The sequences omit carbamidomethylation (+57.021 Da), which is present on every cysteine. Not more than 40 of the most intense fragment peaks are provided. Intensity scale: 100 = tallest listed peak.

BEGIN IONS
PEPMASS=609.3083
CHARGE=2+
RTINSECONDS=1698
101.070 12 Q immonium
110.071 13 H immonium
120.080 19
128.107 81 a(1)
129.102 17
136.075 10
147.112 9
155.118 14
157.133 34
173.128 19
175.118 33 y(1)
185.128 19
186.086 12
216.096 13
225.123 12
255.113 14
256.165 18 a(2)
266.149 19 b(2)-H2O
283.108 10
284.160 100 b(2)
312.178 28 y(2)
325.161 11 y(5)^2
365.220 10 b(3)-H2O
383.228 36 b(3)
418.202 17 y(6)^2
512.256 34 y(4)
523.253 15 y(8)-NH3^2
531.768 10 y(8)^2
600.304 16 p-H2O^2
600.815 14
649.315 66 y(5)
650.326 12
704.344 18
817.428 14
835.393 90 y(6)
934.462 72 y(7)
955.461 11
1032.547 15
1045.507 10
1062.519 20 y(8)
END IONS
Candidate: (ac)-IQVWHAEHR (almost certain)
PTMs: acetylation on the N-terminus
Formula: C55H80N18O14
Error: -6.6 ppm
Protein: Ezrin (EZR, P15311)
Species: Homo sapiens
Measured neutral mass: 1216.602 Da
Residues the ladder does not order: A6-E7

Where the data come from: Taxon: Homo sapiens. Enzyme used for proteolysis: trypsin. Fragmentation was carried out by HCD.